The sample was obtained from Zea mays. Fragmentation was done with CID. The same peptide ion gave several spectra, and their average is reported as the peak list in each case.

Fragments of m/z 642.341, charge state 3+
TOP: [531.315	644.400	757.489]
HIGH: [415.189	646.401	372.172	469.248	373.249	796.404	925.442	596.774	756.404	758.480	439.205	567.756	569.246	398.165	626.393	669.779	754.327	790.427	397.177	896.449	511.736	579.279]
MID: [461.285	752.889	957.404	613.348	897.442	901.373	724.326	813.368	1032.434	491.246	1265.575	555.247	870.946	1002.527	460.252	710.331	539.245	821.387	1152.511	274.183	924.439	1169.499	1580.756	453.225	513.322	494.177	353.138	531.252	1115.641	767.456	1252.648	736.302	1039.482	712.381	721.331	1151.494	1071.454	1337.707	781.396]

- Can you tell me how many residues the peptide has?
  Residue count: 19.

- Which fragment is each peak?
  531.32: y5, 644.40: y6, 757.49: y7, 415.19: b5, 373.25: y3, 758.48: y7 M+1, 398.17: b5-17, 626.39: y6-18, 754.33: b8, 397.18: b5-18, 896.45: a10, 897.44: a10 M+1, 1152.51: b12-17 M+1, 274.18: y2, 924.44: b10, 1039.48: b11, 1151.49: b12-17

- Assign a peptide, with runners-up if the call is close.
    SVGGNPNQGLDELLASVVR (99%)

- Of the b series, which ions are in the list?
  b5, b8, b10 and b11.

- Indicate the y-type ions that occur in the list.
  y2, y3, y5, y6 and y7.

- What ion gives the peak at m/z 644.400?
  The peak at m/z 644.400 is assigned to y6, which represents the last 6 residues (LASVVR), charge 1+.